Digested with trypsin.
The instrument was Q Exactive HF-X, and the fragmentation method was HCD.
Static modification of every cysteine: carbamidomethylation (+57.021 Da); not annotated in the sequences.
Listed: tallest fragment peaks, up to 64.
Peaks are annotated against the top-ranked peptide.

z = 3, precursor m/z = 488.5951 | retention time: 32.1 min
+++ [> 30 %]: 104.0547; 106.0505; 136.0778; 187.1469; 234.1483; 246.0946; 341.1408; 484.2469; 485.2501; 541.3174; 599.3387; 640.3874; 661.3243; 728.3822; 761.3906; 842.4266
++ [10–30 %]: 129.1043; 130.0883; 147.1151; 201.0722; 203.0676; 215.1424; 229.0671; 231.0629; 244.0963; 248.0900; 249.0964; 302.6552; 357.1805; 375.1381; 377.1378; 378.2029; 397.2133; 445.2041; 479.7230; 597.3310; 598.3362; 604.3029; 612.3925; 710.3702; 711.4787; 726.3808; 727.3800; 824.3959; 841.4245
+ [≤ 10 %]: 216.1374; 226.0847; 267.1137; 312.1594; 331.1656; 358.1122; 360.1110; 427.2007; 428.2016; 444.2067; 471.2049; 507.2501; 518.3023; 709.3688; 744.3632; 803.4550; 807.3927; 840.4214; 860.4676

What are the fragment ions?
147.1151 (y_1+ +K), 378.2029 (y_4+ +SSG), 507.2501 (y_5+ +E), 604.3029 (y_6+ +P), 302.6552 (y_6++), 661.3243 (y_7+ +G), 331.1656 (y_7++), 824.3959 (y_8+ +Y), 541.3174 (b_5+), 640.3874 (b_6+ +V), 803.4550 (b_7+ +Y), 860.4676 (b_8+ +G), 129.1043 (y_1-H2O+), 130.0883 (y_1-NH3+), 612.3925 (a_6+), 136.0778 (imm. Y)

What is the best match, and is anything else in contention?
GRVVEVYGPESSGK, probability 98%

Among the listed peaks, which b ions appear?
b5, b6, b7 and b8.

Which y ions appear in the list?
y1, y4, y5, y6, y7 and y8.

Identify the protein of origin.
Protein RecA (recA, A0A1D2LR48, Brochothrix thermosphacta), residues 57 to 70.

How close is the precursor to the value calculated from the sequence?
The theoretical m/z is 488.5878, which gives an error of +14.9 ppm.